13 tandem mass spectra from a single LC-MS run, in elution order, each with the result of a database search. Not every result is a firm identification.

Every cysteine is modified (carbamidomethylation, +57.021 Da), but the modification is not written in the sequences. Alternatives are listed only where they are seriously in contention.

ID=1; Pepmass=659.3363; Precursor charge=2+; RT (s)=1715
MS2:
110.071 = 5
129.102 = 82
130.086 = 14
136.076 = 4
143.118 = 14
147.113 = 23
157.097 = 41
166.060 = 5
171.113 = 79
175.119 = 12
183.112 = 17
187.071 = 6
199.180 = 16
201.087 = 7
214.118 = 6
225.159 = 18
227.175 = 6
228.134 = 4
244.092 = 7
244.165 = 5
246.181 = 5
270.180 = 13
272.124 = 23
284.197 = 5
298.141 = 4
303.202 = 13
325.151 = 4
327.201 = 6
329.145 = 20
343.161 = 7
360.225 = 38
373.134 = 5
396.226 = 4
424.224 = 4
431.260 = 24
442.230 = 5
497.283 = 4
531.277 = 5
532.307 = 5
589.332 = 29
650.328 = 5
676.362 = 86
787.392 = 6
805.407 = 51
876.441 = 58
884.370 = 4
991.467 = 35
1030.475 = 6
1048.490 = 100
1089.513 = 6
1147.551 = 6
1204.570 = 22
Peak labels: -
ID: unassigned
Precursor neutral mass: 1316.658 Da

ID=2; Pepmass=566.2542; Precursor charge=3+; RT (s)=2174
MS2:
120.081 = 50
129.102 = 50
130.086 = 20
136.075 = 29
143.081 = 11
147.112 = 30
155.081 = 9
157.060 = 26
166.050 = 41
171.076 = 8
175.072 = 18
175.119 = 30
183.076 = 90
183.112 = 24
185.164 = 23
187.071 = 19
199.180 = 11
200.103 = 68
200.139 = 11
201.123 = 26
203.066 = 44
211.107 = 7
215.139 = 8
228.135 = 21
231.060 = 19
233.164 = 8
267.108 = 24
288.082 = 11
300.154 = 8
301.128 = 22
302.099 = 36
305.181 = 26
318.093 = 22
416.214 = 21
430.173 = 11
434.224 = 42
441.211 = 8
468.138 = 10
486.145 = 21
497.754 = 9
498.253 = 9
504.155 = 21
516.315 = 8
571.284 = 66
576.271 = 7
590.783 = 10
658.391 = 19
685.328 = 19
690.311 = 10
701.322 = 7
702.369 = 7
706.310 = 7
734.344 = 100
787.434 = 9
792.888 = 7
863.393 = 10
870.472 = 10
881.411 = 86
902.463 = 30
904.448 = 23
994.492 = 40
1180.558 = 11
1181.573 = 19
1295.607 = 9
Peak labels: -
ID: no peptide assigned
Precursor neutral mass: 1695.741 Da

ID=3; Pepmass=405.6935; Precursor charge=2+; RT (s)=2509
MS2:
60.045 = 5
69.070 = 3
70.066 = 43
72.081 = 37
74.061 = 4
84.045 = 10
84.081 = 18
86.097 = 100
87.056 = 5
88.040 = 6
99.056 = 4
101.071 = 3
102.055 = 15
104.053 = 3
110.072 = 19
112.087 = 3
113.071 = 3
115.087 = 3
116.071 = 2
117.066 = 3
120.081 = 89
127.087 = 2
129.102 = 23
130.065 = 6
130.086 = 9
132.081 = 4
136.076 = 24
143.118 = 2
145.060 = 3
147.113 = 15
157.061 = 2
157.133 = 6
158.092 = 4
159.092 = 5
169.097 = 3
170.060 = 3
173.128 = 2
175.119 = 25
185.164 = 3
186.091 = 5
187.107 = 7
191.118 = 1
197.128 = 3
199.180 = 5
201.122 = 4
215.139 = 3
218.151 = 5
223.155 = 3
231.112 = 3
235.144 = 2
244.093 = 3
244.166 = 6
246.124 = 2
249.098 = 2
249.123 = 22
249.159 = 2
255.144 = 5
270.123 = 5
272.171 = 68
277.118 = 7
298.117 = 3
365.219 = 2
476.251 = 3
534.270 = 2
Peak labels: -
ID: unknown
Precursor neutral mass: 809.372 Da

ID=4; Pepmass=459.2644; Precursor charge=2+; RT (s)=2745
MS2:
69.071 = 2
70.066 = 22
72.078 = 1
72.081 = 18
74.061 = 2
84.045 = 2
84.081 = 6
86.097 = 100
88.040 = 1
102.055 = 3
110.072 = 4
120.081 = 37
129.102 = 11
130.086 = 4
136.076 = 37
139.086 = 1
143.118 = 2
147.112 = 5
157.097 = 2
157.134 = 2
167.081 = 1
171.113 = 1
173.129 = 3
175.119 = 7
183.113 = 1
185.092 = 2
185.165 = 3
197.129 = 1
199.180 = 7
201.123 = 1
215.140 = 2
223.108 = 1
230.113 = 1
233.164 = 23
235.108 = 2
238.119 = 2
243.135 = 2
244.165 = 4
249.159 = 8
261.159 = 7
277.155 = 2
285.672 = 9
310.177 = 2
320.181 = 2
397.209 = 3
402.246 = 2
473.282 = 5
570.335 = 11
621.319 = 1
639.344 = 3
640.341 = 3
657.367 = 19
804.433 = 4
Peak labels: -
ID: unassigned
Precursor neutral mass: 916.514 Da

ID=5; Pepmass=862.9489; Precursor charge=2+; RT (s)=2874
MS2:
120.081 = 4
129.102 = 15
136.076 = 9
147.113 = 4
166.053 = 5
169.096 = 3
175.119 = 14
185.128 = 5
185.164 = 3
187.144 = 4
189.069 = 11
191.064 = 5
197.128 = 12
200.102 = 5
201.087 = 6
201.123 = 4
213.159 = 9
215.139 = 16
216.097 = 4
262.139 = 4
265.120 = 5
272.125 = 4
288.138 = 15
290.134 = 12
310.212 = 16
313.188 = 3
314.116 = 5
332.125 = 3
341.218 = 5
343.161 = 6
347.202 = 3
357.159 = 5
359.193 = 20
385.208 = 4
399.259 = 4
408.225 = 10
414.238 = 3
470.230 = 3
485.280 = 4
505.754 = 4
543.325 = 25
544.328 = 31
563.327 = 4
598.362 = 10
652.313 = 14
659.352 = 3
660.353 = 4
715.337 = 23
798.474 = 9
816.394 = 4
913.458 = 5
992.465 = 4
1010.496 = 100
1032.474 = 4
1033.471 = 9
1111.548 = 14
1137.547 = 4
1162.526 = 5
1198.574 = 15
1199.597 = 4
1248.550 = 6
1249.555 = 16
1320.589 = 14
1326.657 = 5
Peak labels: -
ID: no confident match
Precursor neutral mass: 1723.883 Da

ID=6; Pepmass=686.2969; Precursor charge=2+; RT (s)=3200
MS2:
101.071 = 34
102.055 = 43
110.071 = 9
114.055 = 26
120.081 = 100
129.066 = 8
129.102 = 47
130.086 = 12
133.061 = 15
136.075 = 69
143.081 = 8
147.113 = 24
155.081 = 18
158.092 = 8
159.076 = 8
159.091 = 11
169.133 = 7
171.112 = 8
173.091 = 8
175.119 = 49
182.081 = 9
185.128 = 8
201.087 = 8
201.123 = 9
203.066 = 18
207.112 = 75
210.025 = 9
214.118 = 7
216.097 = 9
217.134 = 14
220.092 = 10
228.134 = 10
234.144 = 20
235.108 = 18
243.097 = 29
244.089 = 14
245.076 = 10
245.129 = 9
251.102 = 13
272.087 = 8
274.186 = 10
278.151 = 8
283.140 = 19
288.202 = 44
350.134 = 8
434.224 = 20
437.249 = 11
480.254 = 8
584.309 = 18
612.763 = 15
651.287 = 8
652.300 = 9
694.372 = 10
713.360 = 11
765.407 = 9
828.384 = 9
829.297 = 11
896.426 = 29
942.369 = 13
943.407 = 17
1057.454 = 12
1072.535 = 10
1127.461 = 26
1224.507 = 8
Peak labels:
175.119 → y1 +R
480.254 → y4 +GFT
652.300 → y6 +GD
896.426 → y8 +PF
203.066 → b2 +SD
158.092 → y1-17
272.087 → b3-18
120.081 → F immonium
ID: SDSADPFGDGFTR - 0.70; alternatively something else - 0.30
Precursor neutral mass: 1370.579 Da

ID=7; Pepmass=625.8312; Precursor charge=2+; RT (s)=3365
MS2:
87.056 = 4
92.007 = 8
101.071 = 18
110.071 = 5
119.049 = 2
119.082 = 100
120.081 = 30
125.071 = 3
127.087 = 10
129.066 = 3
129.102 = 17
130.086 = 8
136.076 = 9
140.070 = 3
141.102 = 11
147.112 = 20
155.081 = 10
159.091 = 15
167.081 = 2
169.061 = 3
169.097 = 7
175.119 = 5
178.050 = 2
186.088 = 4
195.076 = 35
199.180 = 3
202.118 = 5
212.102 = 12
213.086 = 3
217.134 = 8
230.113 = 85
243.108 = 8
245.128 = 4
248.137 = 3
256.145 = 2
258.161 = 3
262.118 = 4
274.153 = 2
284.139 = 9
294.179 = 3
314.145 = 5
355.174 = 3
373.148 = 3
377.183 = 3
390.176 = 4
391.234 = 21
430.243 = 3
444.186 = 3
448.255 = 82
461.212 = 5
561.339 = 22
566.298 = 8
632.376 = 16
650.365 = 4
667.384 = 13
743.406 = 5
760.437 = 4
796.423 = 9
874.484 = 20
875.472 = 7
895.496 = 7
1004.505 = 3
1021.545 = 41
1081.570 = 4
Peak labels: -
ID: unknown
Precursor neutral mass: 1249.648 Da

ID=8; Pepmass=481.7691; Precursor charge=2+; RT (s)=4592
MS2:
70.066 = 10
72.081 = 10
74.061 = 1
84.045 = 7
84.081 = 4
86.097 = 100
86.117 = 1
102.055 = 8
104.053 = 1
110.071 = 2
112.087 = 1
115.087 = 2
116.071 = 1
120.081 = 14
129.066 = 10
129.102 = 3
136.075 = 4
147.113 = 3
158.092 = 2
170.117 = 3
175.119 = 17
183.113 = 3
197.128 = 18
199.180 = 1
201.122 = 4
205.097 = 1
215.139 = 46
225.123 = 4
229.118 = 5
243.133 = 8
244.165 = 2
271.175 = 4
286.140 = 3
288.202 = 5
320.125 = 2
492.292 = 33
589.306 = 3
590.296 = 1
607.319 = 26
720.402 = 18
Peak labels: -
ID: no peptide assigned
Precursor neutral mass: 961.524 Da

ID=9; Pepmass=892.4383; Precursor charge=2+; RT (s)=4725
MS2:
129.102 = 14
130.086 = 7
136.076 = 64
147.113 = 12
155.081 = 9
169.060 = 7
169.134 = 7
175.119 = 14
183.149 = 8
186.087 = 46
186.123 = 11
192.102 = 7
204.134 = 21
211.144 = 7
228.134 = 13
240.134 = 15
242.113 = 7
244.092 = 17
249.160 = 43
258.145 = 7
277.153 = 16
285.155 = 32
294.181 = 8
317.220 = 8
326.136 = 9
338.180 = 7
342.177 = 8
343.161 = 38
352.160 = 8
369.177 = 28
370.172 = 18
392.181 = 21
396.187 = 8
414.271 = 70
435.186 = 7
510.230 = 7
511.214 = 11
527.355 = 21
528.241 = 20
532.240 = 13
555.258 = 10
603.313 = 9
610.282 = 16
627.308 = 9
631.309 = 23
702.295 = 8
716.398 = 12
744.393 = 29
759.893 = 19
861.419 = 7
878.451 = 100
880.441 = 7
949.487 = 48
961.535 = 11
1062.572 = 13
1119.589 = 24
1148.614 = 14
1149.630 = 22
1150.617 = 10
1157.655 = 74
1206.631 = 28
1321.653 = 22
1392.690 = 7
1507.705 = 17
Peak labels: -
ID: no peptide assigned
Precursor neutral mass: 1782.862 Da

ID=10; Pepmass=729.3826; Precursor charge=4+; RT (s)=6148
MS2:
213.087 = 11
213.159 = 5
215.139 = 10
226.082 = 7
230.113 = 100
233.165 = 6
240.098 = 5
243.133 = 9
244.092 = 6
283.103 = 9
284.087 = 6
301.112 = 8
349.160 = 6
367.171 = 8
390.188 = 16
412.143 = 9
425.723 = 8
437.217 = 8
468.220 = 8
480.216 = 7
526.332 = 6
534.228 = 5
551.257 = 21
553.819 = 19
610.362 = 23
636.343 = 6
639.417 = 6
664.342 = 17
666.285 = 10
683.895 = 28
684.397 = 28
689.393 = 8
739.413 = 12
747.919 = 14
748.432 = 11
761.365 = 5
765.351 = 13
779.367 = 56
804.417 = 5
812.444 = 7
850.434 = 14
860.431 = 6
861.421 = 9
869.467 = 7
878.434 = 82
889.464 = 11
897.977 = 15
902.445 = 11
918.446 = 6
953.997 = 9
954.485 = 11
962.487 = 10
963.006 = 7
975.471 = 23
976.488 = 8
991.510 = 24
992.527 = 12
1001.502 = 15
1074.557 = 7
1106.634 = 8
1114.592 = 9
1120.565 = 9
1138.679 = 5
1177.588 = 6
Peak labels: -
ID: no confident match
Precursor neutral mass: 2913.501 Da

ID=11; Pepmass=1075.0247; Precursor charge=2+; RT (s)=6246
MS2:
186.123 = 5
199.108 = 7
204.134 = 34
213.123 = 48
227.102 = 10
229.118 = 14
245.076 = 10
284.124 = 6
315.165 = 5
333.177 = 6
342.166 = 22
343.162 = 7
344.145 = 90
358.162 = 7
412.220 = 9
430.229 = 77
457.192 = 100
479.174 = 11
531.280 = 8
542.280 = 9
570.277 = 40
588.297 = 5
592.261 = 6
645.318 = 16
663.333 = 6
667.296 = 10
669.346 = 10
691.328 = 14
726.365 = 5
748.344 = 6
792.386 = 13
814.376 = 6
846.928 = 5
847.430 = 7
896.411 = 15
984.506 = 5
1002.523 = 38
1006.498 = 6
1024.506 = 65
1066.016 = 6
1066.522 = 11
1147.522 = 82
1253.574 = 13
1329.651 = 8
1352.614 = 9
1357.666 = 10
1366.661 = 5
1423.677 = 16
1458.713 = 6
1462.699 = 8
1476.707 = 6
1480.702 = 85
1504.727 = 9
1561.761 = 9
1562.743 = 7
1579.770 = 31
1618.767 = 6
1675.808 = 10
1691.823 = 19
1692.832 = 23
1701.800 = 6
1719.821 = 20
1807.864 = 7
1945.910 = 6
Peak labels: -
ID: no confident match
Precursor neutral mass: 2148.035 Da

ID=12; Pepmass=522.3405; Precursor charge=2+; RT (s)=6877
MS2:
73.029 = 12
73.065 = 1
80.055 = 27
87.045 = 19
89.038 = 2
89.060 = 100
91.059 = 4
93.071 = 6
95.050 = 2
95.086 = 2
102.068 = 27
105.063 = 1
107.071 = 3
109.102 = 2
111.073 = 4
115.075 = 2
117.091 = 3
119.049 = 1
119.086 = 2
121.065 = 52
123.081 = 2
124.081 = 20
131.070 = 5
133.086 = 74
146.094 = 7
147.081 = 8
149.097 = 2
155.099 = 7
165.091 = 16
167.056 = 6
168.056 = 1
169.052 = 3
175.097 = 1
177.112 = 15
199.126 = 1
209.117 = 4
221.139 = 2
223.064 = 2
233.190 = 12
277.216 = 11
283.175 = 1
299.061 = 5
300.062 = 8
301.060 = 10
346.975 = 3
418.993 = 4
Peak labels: -
ID: unassigned
Precursor neutral mass: 1042.666 Da

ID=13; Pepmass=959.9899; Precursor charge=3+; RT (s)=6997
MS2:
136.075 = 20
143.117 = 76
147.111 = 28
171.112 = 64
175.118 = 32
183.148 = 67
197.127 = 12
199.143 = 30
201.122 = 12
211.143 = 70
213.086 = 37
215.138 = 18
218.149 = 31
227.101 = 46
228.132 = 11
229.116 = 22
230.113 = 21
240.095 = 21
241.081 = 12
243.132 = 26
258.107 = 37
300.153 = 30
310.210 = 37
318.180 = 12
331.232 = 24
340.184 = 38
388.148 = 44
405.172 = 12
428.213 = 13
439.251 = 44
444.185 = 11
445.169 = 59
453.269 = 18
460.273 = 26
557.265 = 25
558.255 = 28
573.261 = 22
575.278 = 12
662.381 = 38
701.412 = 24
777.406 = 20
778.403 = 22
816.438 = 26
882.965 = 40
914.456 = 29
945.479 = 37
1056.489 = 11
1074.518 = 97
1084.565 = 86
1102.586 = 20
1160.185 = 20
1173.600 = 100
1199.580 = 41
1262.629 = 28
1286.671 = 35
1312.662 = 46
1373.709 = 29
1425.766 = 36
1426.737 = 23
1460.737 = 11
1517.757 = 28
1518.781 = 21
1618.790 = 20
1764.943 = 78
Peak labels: -
ID: unidentified
Precursor neutral mass: 2876.948 Da
Several fragments fit a peptide of similar m/z: GLETGSSLVEEDQLELAK/2 at m/z 959.48, with y1 147.111, b2 171.112, y2 218.149, b3 300.153, y3 331.232, y4 460.273, y10 1173.600, y12 1373.709

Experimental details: The biological source of the sample is Phaeocystis antarctica. Tryptic digests of culture proteins; trap and C18 reverse-phase nano-LC (140 min gradient) on a Q Exactive Orbitrap, data-dependent top-10 MS2, label-free. The protein sample was treated with trypsin for digestion. The instrument used was Q Exactive.